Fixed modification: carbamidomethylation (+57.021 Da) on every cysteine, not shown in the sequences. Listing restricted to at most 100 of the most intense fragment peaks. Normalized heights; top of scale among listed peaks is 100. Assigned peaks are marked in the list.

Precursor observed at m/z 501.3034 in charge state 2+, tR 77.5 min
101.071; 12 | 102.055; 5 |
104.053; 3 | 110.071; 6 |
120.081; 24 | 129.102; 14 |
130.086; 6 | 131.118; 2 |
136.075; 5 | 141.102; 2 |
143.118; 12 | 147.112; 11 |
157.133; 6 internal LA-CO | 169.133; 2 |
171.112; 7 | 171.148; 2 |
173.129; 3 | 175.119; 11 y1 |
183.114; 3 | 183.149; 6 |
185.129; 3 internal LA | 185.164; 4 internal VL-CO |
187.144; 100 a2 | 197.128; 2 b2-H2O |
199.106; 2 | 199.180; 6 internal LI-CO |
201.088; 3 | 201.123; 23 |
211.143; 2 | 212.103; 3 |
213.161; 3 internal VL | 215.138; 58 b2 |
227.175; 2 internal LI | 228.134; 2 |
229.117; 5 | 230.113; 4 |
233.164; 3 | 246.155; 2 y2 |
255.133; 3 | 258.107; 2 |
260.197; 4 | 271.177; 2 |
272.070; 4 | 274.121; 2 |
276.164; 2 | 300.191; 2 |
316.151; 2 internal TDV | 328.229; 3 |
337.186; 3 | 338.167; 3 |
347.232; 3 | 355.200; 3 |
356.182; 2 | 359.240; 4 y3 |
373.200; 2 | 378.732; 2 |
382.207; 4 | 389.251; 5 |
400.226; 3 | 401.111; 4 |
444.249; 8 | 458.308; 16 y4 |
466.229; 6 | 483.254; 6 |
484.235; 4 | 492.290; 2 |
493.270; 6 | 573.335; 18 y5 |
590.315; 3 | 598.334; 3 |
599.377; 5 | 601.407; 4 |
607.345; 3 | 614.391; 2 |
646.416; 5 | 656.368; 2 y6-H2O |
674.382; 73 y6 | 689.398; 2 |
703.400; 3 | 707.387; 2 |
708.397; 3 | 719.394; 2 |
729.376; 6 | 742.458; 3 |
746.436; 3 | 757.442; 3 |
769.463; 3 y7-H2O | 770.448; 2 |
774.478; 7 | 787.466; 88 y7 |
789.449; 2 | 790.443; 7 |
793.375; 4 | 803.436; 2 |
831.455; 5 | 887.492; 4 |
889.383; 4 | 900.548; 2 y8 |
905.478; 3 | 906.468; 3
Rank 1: TLITDVLAR
Chance of being right: 0.99
Modified residues: none | Chemical formula: C44H80N12O14 | Calculated monoisotopic mass: 1000.5917 Da | Mass error: +0.6 ppm | Bond coverage: 8 of 8 | Measured neutral mass: 1000.592 Da | Residues whose order the peaks leave open: none

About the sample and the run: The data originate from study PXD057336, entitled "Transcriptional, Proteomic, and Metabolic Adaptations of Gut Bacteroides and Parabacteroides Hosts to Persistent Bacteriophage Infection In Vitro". The enzyme used for digestion was trypsin. Recorded with HCD fragmentation (instrument: Orbitrap Exploris 480).